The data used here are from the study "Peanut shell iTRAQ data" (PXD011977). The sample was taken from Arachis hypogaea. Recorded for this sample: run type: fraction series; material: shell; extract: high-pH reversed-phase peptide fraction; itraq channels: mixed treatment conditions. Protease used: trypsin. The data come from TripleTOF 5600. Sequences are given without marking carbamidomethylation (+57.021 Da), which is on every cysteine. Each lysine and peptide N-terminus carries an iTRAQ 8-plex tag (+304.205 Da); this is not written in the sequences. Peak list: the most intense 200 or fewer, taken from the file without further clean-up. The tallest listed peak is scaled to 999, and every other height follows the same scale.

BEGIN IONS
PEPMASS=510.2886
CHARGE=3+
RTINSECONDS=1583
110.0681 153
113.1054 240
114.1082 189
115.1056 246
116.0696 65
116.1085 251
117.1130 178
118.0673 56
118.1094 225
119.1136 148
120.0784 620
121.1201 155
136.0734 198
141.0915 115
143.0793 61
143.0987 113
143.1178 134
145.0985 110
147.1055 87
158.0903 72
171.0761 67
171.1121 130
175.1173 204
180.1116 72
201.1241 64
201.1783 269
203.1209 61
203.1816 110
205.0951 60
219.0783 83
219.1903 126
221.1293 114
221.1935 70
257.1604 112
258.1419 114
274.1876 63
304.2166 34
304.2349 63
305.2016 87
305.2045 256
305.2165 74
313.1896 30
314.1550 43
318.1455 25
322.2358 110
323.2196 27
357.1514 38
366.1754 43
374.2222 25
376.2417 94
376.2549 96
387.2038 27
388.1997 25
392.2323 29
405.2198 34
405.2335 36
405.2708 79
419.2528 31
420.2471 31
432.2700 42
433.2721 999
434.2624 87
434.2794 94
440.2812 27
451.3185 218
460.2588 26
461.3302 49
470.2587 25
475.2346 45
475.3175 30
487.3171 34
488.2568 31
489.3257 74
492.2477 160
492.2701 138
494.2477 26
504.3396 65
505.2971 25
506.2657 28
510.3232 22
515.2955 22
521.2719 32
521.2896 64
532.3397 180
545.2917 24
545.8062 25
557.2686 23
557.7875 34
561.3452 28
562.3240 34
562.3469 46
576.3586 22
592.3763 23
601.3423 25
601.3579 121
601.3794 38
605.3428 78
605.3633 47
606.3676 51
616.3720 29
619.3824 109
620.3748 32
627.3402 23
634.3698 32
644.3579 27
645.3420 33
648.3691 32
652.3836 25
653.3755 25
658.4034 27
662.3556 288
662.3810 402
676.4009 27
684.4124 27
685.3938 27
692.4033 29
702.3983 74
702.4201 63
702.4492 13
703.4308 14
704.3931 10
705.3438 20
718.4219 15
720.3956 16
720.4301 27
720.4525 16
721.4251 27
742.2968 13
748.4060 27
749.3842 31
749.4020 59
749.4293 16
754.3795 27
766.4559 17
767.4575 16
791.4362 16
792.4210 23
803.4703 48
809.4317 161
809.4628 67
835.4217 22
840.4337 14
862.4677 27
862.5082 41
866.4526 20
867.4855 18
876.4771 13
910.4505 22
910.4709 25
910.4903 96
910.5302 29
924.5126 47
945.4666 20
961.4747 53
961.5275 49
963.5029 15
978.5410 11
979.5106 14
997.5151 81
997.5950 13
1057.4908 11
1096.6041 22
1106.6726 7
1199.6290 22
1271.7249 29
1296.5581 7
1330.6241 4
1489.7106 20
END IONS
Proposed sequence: QVSTFGLSMVR
Confidence: very high, 99%
Chemical formula: C60[13C]7H113N18[15N]O19S
Theoretical neutral mass: 1527.8386 Da
Share of listed intensity explained: 41%
Bonds covered: 10 of 10
Peak labels:
| m/z | ion |
|---|---|
| 113.1054 | reporter ion |
| 114.1082 | reporter ion |
| 115.1056 | reporter ion |
| 116.1085 | reporter ion |
| 117.1130 | reporter ion |
| 118.1094 | reporter ion |
| 119.1136 | reporter ion |
| 121.1201 | reporter ion |
| 158.0903 | y1-NH3 |
| 175.1173 | y1 |
| 203.1209 | y3 2+ |
| 257.1604 | y2-NH3 |
| 274.1876 | y2 |
| 388.1997 | y3-NH3 |
| 405.2198 | y7 2+ |
| 405.2335 | y3 |
| 405.2708 | a1 |
| 433.2721 | b1 |
| 434.2794 | b1 M+1 |
| 475.2346 | y4-NH3 |
| 492.2701 | y4 |
| 504.3396 | a2 |
| 532.3397 | b2 |
| 601.3579 | b3-H2O |
| 605.3428 | y5 |
| 619.3824 | b3 |
| 644.3579 | y6-H2O |
| 645.3420 | y6-NH3 |
| 662.3556 | y6 |
| 702.3983 | b4-H2O |
| 720.4301 | b4 |
| 791.4362 | y7-H2O |
| 792.4210 | y7-NH3 |
| 809.4317 | y7 |
| 867.4855 | b5 |
| 910.4903 | y8 |
| 924.5126 | b6 |
| 979.5106 | y9-H2O |
| 997.5151 | y9 |
| 1096.6041 | y10 |